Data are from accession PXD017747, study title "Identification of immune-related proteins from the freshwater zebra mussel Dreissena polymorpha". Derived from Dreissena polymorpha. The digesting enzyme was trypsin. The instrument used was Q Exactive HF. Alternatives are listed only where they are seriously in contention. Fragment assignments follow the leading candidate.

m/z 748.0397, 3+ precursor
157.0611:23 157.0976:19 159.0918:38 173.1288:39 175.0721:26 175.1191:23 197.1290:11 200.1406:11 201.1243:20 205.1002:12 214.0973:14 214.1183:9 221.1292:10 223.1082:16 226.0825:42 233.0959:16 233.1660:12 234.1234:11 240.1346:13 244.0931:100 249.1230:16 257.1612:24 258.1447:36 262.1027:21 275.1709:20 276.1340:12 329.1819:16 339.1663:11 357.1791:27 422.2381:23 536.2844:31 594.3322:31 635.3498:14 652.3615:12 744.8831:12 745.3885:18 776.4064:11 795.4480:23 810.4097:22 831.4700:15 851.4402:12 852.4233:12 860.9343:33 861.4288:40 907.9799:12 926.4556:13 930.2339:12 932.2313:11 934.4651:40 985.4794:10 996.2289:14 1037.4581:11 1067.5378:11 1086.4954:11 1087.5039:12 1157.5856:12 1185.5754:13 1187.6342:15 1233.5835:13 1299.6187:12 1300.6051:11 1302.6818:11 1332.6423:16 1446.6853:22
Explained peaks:
m/z 244.0931: b3-18
m/z 861.4288: y14(2+) isotope
m/z 934.4651: y15(2+)
m/z 173.1288: internal SL-28
m/z 159.0918: Imm-W
m/z 258.1447: y2-17
m/z 860.9343: y14(2+)
m/z 594.3322: y10(2+)
m/z 536.2844: y4
m/z 357.1791: b4-18
m/z 175.0721: b2
m/z 257.1612: y2-18
m/z 422.2381: y3
m/z 157.0611: b2-18
m/z 810.4097: y13(2+)
m/z 262.1027: b3
m/z 275.1709: y2
m/z 201.1243: internal SL
m/z 745.3885: y12(2+) isotope
m/z 233.0959: internal TM
m/z 249.1230: internal FT
m/z 1187.6342: y10
m/z 831.4700: y7
m/z 635.3498: y5
m/z 852.4233: y14-17(2+)
m/z 276.1340: internal FQ
m/z 205.1002: internal TM-28
m/z 744.8831: y12(2+)
m/z 1037.4581: b9-18
m/z 197.1290: internal PV
m/z 1302.6818: y11
m/z 221.1292: internal FT-28
m/z 214.1183: internal VN
Assignment: SSSLFTMWDAREPVVNFQK (very high, 99%)
Modifications: none
Chemical formula: C101H152N26O30S
Backbone bonds with an ion: 13 of 18
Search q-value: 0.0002
Taxon: Dreissena polymorpha